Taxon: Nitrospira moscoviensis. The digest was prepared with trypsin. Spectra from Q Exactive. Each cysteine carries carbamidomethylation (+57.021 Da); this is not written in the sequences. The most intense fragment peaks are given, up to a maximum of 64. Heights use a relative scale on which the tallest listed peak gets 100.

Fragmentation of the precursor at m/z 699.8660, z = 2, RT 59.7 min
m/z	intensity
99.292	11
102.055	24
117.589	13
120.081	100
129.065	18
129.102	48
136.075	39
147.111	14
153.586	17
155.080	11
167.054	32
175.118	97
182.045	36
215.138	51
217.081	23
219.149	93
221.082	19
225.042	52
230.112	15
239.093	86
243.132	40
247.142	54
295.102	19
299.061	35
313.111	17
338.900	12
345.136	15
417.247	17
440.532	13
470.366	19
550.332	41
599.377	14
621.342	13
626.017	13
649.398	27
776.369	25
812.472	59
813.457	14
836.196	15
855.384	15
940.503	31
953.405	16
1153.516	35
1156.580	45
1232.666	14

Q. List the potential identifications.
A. LEDTQYVYVIR
Est. probability: 99%

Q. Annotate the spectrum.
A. 102.055 (immonium E) | 136.075 (immonium Y) | 175.118 (y(1)) | 215.138 (a(2)) | 243.132 (b(2)) | 345.136 (internal DTQ) | 550.332 (y(4)) | 649.398 (y(5))

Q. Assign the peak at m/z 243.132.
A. m/z 243.132 is b(2): the first 2 residues (LE), charge 1+.

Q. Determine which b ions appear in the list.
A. b2.

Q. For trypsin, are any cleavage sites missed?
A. Missed sites: 0.